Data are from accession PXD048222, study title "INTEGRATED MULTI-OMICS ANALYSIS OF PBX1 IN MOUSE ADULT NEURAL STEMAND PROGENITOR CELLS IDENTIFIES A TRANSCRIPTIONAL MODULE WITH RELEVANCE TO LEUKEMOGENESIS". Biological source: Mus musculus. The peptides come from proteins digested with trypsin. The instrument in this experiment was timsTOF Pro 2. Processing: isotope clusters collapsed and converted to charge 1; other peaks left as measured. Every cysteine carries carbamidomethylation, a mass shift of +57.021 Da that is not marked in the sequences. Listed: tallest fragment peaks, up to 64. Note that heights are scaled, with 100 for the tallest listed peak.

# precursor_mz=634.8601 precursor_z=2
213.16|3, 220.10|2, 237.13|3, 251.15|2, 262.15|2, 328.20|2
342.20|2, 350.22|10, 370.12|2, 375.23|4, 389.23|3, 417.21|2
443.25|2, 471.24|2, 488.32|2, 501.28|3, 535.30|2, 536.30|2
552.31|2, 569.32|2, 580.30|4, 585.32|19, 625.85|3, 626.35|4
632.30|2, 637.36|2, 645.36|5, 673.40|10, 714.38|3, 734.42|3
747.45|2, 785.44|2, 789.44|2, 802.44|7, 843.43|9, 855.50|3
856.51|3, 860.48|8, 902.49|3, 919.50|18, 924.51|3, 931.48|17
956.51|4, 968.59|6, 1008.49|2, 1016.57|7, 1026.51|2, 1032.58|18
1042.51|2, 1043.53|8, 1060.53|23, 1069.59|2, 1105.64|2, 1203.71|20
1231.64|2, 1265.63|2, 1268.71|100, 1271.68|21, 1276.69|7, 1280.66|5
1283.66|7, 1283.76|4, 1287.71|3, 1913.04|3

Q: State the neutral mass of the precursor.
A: The value is 1267.706 Da, the product of (m/z − 1.00728) and 2.

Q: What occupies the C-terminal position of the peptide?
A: Arginine, written R.

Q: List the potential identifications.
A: VHIGQVIM(ox)SIR, confident, 99%

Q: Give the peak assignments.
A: 237.13: b2; 350.22: b3; 375.23: y3; 389.23: b4-18; 535.30: b5; 585.32: y10^2; 625.85: prec-18^2; 626.35: prec-18^2 M+1; 734.42: y6; 747.45: b7; 855.50: y8-64; 919.50: y8; 968.59: y9-64; 1032.58: y9; 1105.64: y10-64; 1268.71: prec

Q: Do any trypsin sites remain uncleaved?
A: No.